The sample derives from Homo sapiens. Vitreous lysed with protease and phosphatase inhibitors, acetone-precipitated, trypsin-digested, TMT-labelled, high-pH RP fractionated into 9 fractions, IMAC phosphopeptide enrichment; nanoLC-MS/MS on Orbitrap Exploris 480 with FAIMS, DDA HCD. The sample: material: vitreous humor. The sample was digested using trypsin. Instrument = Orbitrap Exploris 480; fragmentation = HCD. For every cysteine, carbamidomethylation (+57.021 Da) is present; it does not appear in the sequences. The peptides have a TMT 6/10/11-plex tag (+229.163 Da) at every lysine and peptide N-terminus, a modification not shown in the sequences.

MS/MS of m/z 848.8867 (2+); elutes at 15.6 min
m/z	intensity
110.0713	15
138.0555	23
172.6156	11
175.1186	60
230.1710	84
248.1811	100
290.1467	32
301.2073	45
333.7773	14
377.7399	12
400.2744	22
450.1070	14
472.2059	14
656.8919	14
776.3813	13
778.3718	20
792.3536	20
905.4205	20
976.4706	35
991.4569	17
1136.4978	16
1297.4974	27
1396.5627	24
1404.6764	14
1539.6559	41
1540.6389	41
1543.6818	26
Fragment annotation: 175.1186 is y1 | 792.3536 is y7 | 1297.4974 is y11 | 1396.5627 is y12 | 301.2073 is b1 | 400.2744 is b2 | 776.3813 is b5 | 905.4205 is b6 | 976.4706 is b7 | 230.1710 is tag ion
Putative peptide: AVCSQ[Deamidated]EAMTGPCR, 0.98
Modified residues: deamidation on Q5
Formula: C64[13C]4H114N19[15N]O24S3
Monoisotopic mass: 1695.7582 Da
Protein's organism: Homo sapiens
Precursor neutral mass: 1695.759 Da